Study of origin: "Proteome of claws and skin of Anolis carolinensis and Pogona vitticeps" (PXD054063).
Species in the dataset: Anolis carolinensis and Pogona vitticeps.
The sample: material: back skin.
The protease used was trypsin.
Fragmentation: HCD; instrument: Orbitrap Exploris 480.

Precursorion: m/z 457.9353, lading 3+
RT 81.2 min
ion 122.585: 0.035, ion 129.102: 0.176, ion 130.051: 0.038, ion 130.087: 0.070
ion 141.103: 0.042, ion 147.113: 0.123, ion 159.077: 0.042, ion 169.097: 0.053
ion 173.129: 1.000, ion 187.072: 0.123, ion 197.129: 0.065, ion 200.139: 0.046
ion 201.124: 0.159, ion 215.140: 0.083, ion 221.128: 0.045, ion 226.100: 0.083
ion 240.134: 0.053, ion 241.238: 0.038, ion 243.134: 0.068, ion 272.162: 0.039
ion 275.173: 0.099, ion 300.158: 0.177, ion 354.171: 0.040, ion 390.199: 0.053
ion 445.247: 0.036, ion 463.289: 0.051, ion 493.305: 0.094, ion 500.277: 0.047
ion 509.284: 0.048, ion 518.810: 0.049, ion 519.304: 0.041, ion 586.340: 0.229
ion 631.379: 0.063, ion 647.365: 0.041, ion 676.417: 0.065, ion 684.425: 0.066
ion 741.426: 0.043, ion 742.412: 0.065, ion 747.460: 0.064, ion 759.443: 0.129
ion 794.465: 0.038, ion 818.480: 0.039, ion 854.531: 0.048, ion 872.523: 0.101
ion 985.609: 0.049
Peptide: SLGELIQKLN[+0.9840]GAK, 99%
PTMs: deamidation on N10
Chemical formula: C60H106N16O20
Calculated monoisotopic mass: 1370.7769 Da
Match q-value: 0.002
Organism: Pogona vitticeps
Observed mass: 1370.784 Da
Annotation: 129.102 y1-H2O, 130.087 y1-NH3, 147.113 y1, 159.077 internal-GE-CO, 173.129 a2, 187.072 internal-GE, 200.139 y2-H2O, 201.124 b2, 215.140 internal-EL-CO, 240.134 b3-H2O, 243.134 internal-EL, 275.173 y3, 300.158 internal-LGE, 390.199 y4, 493.305 y9(2+), 500.277 b5, 586.340 y11(2+), 631.379 y6, 741.426 b7, 742.412 y7-NH3, 759.443 y7, 872.523 y8, 985.609 y9